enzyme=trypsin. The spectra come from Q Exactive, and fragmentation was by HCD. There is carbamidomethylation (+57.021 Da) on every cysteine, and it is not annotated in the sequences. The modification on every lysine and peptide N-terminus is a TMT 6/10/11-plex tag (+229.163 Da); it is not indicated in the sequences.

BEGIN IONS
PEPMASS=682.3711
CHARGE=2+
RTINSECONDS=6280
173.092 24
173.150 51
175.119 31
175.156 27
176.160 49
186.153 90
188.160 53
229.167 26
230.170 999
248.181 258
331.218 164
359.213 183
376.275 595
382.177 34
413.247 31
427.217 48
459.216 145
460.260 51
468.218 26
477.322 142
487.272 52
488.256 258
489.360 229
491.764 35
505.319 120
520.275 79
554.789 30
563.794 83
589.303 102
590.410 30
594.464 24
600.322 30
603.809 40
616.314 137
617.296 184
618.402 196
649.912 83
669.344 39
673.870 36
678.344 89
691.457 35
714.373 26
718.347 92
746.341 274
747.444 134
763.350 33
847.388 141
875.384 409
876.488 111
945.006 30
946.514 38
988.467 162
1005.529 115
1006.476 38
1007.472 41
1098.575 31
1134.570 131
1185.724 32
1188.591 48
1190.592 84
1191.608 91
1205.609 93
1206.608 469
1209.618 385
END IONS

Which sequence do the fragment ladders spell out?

The neutral mass of the precursor (m/z 682.3711, 2+) is 1362.728 Da.

The y ladder begins at 19.018 (water plus a proton) and is read from the C-terminus:
y1 376.275: +357.257 = K(+229.16)
y2 489.360: +113.085 = L/I
y3 618.402: +129.042 = E
y4 747.444: +129.042 = E
y5 876.488: +129.044 = E
y6 1005.529: +129.041 = E
What remains between the final y ion and the whole peptide (MH+)? 358.21 = E with the terminal +229.16

b ladder, starting at 1.007 for a proton, read from the N-terminus:
b1 359.213: +358.206 = E with the terminal +229.16
b2 488.256: +129.043 = E
b3 617.296: +129.040 = E
b4 746.341: +129.045 = E
b5 875.384: +129.043 = E
b6 988.467: +113.083 = L/I
From the last b ion to the whole peptide (MH+, less water): 357.26 = K(+229.16)

Result: EEEEELK, 1362.728 Da (calculated). Note that the steps do not separate L from I.

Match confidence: 0.99
Ion assignments: {"cleaved tag": 230.17, "a1+": 331.22, "b1+": 359.21, "y1+": 376.28, "a2+": 460.26, "b2+": 488.26, "y2+": 489.36, "a3+": 589.30, "b3+": 617.30, "y3+": 618.40, "a4+": 718.35, "b4+": 746.34, "y4+": 747.44, "a5+": 847.39, "b5+": 875.38, "y5+": 876.49, "b6+": 988.47, "y6+": 1005.53}